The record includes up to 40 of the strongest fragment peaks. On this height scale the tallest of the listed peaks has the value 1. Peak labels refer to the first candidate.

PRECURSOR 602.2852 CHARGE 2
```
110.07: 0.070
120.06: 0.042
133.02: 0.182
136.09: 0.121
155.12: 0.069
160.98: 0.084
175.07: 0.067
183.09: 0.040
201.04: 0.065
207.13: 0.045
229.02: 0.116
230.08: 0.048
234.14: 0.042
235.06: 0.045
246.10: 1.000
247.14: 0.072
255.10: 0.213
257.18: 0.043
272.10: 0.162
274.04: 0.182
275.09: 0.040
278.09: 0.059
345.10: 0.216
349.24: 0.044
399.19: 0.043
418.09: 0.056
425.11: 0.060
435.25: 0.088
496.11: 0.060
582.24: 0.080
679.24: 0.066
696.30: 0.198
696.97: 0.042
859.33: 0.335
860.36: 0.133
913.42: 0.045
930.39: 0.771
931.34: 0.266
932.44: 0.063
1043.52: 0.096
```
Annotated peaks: y1 = 175.07 | y2 = 272.10 | y3 = 435.25 | y4 = 582.24 | y5 = 696.30 | y6 = 859.33 | y7 = 930.39 | y8 = 1043.52 | b2 = 274.04 | b3 = 345.10 | y2-NH3 = 255.10 | y3-NH3 = 418.09 | y5-NH3 = 679.24 | y7-NH3 = 913.42 | a1 = 133.02 | a2 = 246.10 | Imm-F = 120.06 | Imm-Y = 136.09 | y6 iso1 = 860.36 | y7 iso1 = 931.34
Potential peptides:
  C(+57.02)LAYNFYPR [99%]
Precursor mass error: +1.3 ppm
Bond coverage: 8 of 8
Order not shown by the fragments: none

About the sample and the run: Protease for the digest: trypsin. Fragmentation method: HCD. Fragment m/z values are accurate only to about 0.5.